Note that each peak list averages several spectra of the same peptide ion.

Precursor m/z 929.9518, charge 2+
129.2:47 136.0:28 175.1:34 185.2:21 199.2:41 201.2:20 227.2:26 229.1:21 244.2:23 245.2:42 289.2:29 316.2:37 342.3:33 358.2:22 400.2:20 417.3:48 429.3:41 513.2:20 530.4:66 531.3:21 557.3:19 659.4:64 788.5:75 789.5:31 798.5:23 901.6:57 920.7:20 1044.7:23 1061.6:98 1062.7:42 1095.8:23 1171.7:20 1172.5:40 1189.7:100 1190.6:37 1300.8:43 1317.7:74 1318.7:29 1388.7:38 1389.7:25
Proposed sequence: ILDEAQQC(cam)IEELQNR
How sure: confident, 99%
Formula: C76H127N23O29S | Calculated monoisotopic mass: 1857.8891 Da | Intensity explained: 68%
Fragment ions:
| m/z | ion |
|---|---|
| 175.1 | y1+ |
| 289.2 | y2+ |
| 417.3 | y3+ |
| 530.4 | y4+ |
| 659.4 | y5+ |
| 788.5 | y6+ |
| 901.6 | y7+ |
| 1061.6 | y8+ |
| 1189.7 | y9+ |
| 1317.7 | y10+ |
| 1388.7 | y11+ |
| 227.2 | b2+ |
| 342.3 | b3+ |
| 798.5 | b7+ |
| 400.2 | y3-NH3+ |
| 1171.7 | y9-H2O+ |
| 199.2 | a2+ |
| 531.3 | y4+ isotope |
| 789.5 | y6+ isotope |
| 1062.7 | y8+ isotope |
| 1190.6 | y9+ isotope |
| 1318.7 | y10+ isotope |
| 1389.7 | y11+ isotope |

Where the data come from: Biological source: Zea mays. Fragmentation by HCD. Fragment m/z values are accurate only to about 0.5.